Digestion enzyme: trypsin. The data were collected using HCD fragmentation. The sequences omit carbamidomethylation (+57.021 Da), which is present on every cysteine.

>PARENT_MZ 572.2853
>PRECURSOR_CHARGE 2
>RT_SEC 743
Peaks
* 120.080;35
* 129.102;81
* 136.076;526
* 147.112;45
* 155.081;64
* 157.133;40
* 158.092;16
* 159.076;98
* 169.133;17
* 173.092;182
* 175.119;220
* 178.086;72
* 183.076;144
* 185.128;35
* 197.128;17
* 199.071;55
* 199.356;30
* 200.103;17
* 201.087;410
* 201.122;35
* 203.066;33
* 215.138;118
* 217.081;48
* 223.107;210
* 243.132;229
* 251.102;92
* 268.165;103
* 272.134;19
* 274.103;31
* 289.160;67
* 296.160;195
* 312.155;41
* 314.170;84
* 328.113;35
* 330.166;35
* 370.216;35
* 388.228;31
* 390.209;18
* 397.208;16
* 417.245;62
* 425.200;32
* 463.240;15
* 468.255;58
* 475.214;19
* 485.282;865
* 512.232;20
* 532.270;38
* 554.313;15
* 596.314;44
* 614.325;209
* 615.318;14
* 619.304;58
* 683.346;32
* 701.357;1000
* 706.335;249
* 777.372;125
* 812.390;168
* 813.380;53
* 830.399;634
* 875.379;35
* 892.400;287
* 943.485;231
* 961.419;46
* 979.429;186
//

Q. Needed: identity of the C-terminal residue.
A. That is arginine (R).

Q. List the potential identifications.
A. EALESEPVNR (0.99)

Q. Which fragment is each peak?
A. 701.36 is y6; 485.28 is y4; 830.40 is y7; 201.09 is b2; 943.49 is y8; 243.13 is internal-LE; 175.12 is y1; 614.33 is y5; 296.16 is b3-18; 173.09 is a2; 812.39 is y7-18; 183.08 is b2-18; 215.14 is internal-LE-28; 314.17 is b3; 289.16 is y2; 468.26 is y4-17; 199.07 is internal-ES-18; 813.38 is y7-17; 217.08 is internal-ES; 596.31 is y5-18; 312.16 is internal-LES-18; 157.13 is internal-AL-28; 370.22 is y3-18; 330.17 is internal-LES; 185.13 is internal-AL; 425.20 is b4-18; 683.35 is y6-18; 388.23 is y3; 512.23 is b5-18; 272.13 is y2-17; 197.13 is internal-PV; 169.13 is internal-PV-28; 158.09 is y1-17; 463.24 is y8-18^2